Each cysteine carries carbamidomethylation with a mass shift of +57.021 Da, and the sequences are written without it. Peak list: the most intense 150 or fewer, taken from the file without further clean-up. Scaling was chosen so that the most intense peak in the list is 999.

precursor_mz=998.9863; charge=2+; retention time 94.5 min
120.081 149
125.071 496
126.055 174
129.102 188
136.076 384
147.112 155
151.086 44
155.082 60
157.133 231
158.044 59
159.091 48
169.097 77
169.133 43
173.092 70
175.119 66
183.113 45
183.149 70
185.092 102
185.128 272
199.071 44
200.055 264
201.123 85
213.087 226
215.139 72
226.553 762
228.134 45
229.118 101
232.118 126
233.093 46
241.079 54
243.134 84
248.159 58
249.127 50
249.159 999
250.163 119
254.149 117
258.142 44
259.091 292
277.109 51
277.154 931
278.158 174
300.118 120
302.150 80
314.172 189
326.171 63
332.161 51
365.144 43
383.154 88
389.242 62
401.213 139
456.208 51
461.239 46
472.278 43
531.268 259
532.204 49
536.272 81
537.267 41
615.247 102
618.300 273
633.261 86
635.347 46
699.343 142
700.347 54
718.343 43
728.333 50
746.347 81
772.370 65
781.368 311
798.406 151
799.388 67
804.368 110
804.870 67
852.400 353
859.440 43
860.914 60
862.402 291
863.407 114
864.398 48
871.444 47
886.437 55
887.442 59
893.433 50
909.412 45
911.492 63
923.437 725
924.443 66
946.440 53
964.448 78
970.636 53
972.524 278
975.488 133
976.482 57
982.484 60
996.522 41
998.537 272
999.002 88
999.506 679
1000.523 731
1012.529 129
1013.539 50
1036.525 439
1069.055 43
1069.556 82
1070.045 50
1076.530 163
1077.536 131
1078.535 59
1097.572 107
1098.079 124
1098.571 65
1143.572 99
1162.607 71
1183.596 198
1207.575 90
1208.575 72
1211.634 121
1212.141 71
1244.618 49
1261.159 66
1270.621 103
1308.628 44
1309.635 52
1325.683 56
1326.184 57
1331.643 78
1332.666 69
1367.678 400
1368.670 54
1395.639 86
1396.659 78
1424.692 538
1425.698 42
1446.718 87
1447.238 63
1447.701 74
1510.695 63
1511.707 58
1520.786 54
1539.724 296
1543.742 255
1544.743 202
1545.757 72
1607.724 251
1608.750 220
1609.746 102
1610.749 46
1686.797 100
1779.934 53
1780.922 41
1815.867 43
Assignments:
- y(1) +K, 147.112
- y(3) +LE, 389.242
- y(4) +M[+15.9949], 536.272
- y(5) +Y, 699.343
- y(6) +Y, 862.402
- y(7) +I, 975.488
- y(8) +T, 1076.530
- y(9) +M, 1207.575
- y(10) +T, 1308.628
- y(11) +S, 1395.639
- y(12) +D, 1510.695
- y(13) +P, 1607.724
- y(13) 2+, 804.368
- y(14) 2+ +L, 860.914
- b(2) +YI, 277.154
- b(13), 1608.750
- y(1)-H2O, 129.102
- y(2)-H2O, 258.142
- y(4)-CH4SO, 472.278
- y(6)-CH4SO, 798.406
- y(7)-CH4SO, 911.492
- y(8)-CH4SO, 1012.529
- y(9)-CH4SO, 1143.572
- y(10)-CH4SO, 1244.618
- y(13)-CH4SO, 1543.742
- y(13)-CH4SO 2+, 772.370
- y(14)-NH3 2+, 852.400
- y(15)-H2O, 1815.867
- b(13)-CH4SO, 1544.743
- a(2), 249.159
- PDS internal, 300.118
- LPD internal, 326.171
- PDSTM internal, 532.204
- Imm-Y, 136.076
- a(2) isotope, 250.163
- b(2) isotope, 278.158
- y(5) isotope, 700.347
- y(13) 2+ isotope, 804.870
- y(6) isotope, 863.407
- y(8)-CH4SO isotope, 1013.539
- y(8) isotope, 1077.536
- y(8) 2nd isotope, 1078.535
- y(9) isotope, 1208.575
- y(10) isotope, 1309.635
- y(12) isotope, 1511.707
- b(13)-CH4SO isotope, 1545.757
- b(13) isotope, 1609.746
- b(13) 2nd isotope, 1610.749
Peptide matches:
* YILPDSTMTIYYM[+15.9949]LEK [firm]
Chemical formula: C92H141N17O28S2
Monoisotopic mass: 1995.9573 Da
Error: +0.4 ppm
Intensity explained: 35%
Cleavages seen: 13 of 15
Source protein: Adenylosuccinate lyase (Ferpe_1988, H9UEU3)
Taxon: Fervidobacterium pennivorans
Residues the ladder does not order: Y1-I2, L14-E15

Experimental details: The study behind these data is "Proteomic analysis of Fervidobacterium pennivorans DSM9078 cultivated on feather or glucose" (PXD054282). The material is from Fervidobacterium pennivorans DSM 9078. The protease used was trypsin. Data acquired on Orbitrap Exploris 480.